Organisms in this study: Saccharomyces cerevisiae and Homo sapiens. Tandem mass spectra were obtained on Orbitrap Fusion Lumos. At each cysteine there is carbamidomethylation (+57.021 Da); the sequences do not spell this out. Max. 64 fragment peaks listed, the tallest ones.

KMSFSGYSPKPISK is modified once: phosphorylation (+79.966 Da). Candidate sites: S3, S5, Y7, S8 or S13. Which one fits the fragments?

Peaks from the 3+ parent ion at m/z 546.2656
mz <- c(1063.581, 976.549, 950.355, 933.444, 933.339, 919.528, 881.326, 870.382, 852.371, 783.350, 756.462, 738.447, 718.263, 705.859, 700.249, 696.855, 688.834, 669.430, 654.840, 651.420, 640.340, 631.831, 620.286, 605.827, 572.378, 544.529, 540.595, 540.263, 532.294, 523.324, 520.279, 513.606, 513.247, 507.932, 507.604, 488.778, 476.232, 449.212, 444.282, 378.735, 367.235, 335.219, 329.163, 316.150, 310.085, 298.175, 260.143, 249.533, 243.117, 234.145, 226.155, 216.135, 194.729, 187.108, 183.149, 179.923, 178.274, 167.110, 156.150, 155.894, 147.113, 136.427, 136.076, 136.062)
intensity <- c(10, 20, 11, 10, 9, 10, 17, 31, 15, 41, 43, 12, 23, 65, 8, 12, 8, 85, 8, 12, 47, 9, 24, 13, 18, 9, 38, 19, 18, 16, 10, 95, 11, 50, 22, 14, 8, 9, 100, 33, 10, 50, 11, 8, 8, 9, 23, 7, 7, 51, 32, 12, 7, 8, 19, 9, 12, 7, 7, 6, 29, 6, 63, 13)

The location is S3: KMS[Phospho]FSGYSPKPISK. The site that agrees with y10 2+ at 532.294, y11 2+ at 605.827 and y10 at 1063.581 is S3 and not S5. Checked against y10 2+ at 532.294, b6 at 718.263 and y9 at 976.549: S3 fits, no fit for Y7. Placement on S3 fits y7 2+ at 378.735, b6 at 718.263 and y7 at 756.462; placement on S8 does not.

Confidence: very high, 99%
Annotated peaks: 136.08 [immonium Y], 147.11 [y1], 216.14 [y2-H2O], 226.16 [int(PK)], 234.15 [y2], 243.12 [b2-NH3], 260.14 [b2], 298.18 [int(PIS)], 329.16 [b3-H3PO4], 335.22 [y6 2+], 378.74 [y7 2+], 444.28 [y4], 476.23 [b4-H3PO4], 488.78 [y9 2+], 513.61 [parent-H3PO4 3+], 523.32 [int(PKPIS)], 532.29 [y10 2+], 540.26 [parent-H2O 3+], 540.60 [parent-NH3 3+], 572.38 [y5], 605.83 [y11 2+], 620.29 [b6-H3PO4], 640.34 [y12-H3PO4 2+], 651.42 [y6-H2O], 669.43 [y6], 696.86 [b13-H3PO4 2+], 700.25 [b6-H2O], 705.86 [y13-H3PO4 2+], 718.26 [b6], 738.45 [y7-H2O], 756.46 [y7], 783.35 [b7-H3PO4], 870.38 [b8-H3PO4], 881.33 [b7], 919.53 [y8], 950.36 [b8-H2O], 976.55 [y9], 1063.58 [y10]